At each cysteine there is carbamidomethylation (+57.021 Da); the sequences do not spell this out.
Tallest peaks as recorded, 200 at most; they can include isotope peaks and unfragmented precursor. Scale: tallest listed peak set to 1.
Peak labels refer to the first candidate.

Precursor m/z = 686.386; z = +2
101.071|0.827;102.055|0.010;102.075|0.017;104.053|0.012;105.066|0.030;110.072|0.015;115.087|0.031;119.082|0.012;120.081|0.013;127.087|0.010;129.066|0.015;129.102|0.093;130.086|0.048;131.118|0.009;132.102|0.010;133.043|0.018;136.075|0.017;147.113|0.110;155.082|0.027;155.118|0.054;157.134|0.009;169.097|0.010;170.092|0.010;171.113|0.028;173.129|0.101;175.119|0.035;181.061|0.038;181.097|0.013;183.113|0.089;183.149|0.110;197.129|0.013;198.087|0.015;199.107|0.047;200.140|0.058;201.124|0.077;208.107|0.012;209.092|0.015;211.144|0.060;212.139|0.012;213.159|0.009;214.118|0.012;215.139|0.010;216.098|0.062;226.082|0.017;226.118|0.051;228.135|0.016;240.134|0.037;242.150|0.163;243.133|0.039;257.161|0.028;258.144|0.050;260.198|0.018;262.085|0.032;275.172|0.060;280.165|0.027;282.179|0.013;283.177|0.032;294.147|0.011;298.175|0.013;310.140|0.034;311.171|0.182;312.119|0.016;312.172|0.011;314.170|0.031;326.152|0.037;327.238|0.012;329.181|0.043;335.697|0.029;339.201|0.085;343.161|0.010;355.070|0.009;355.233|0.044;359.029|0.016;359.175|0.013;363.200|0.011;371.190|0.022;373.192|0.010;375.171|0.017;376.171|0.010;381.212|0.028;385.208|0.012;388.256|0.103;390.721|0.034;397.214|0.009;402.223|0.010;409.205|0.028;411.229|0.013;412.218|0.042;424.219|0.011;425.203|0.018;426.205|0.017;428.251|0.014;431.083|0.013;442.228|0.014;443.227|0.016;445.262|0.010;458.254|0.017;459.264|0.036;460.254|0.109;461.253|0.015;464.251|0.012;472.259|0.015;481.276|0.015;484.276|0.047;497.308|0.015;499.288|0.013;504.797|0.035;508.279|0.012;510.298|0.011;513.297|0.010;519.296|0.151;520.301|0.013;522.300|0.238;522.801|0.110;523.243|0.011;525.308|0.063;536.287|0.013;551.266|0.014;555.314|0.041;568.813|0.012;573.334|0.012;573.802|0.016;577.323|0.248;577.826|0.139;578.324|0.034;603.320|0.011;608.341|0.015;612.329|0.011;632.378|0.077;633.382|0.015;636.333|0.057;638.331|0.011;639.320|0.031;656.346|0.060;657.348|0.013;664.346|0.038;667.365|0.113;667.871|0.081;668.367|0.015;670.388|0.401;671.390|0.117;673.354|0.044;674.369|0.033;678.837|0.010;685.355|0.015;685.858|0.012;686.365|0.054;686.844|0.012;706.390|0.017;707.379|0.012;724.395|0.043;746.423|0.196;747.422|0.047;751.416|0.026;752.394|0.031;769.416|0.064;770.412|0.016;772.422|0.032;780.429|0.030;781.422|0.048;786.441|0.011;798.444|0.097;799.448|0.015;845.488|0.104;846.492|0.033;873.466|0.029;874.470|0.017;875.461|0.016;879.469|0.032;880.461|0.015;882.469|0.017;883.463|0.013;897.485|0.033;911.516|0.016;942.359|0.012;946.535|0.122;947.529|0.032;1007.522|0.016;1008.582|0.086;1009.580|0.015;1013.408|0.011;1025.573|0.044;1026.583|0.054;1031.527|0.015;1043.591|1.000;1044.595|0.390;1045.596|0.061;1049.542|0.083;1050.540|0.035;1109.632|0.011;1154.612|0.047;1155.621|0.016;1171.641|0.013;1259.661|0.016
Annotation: 147.113 [y1 +K], 275.172 [y2 +Q], 388.256 [y3 +L], 519.296 [y4 +M], 632.378 [y5 +I], 746.423 [y6 +N], 845.488 [y7 +V], 946.535 [y8 +T], 1043.591 [y9 +P], 522.300 [y9(2+)], 1171.641 [y10 +Q], 201.124 [b2 +LS], 329.181 [b3 +Q], 129.102 [y1-18], 130.086 [y1-17], 257.161 [y2-18], 258.144 [y2-17], 1025.573 [y9-18], 513.297 [y9-18(2+)], 577.323 [y10-18(2+)], 183.113 [b2-18], 311.171 [b3-18], 409.205 [b4-17], 608.341 [b6-18], 173.129 [a2], 171.113 [int PT-28], 181.097 [int PT-18], 198.087 [int SQ-18], 199.107 [int PT], 200.140 [int NI-28], 214.118 [int VN], 216.098 [int SQ], 226.118 [int QP], 228.135 [int NI], 242.150 [int LQ], 280.165 [int PTV-18], 298.175 [int PTV], 359.175 [int NIM], 373.192 [int MLQ], 412.218 [int PTVN], 428.251 [int TVNI], 472.259 [int NIML], 656.346 [int PTVNIM], 101.071 [immonium Q], 104.053 [immonium M], 102.075 [immonium Q 13C], 312.172 [b3-18 13C], 520.301 [y4 13C], 522.801 [y9(2+) 13C], 577.826 [y10-18(2+) 13C], 578.324 [y10-18(2+) 13C2], 633.382 [y5 13C], 657.348 [int PTVNIM 13C], 747.422 [y6 13C], 846.492 [y7 13C], 1026.583 [y9-18 13C], 1044.595 [y9 13C], 1045.596 [y9 13C2]
First choice: LSQPTVNIMLQK
Confidence in the match: confident
Mods: none
Formula: C60H106N16O18S
Monoisotopic mass: 1370.7592 Da
Explained intensity: 59%
Bonds covered: 10 of 11
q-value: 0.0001
Protein's organism: Nezara viridula
Measured neutral mass: 1370.757 Da
Residues the ladder does not order: L1-S2

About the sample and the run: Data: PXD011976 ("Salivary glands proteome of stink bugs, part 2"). The biological material was derived from Nezara viridula. Sample conditions: material: salivary glands; sex and stage: mature female; extract: soluble protein extract, trypsin digest. The enzyme used for digestion was trypsin. Acquisition instrument: Q Exactive Plus.